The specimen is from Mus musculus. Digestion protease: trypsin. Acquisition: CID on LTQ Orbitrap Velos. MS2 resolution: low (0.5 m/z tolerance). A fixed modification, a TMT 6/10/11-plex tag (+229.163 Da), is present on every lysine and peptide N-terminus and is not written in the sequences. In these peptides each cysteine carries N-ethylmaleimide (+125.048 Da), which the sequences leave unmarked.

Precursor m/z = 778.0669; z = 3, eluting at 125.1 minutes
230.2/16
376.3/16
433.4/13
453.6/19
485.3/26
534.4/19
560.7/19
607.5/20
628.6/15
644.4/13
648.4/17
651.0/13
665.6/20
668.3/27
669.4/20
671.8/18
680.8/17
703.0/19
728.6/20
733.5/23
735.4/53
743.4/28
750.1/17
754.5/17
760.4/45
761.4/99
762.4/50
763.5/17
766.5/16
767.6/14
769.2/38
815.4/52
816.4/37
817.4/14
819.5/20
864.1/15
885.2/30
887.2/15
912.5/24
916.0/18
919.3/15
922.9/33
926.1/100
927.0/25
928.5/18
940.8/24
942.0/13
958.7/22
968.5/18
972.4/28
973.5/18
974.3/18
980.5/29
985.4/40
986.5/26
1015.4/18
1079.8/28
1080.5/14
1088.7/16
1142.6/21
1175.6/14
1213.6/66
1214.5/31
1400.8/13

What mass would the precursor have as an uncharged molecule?
Neutral mass: 2331.179 Da; formula: (m/z − 1.00728) × 3.

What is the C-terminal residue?
That is arginine (R).

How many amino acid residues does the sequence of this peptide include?
Number of residues: 17.

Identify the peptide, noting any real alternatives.
LMSSLPNFCGIFNHLER
Match probability: 99%

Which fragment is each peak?
b5+ 761.4
y9+ 1213.6
y6+ 815.4
b5+ M+1 762.4
y8+ 985.4
y9+ M+1 1214.5
b16++ 1079.8
b7+ 972.4
b5-H2O+ 743.4
y5+ 668.3
y8+ M+1 986.5
b14++ 958.7
y9++ 607.5
b10++ 703.0
y7+ 928.5
y10-H2O++ 671.8
b7+ M+1 973.5
y8-NH3+ 968.5
y10++ 680.8
b4+ 648.4

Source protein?
KH domain-containing RNA-binding protein QKI (Qki, Q9QYS9), residues 27 to 43.

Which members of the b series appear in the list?
b4, b5, b7, b10, b14 and b16.

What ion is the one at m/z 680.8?
m/z 680.8 is labelled y10++, which refers to the last 10 residues (FCGIFNHLER), charge 2+.

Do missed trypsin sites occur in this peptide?
No.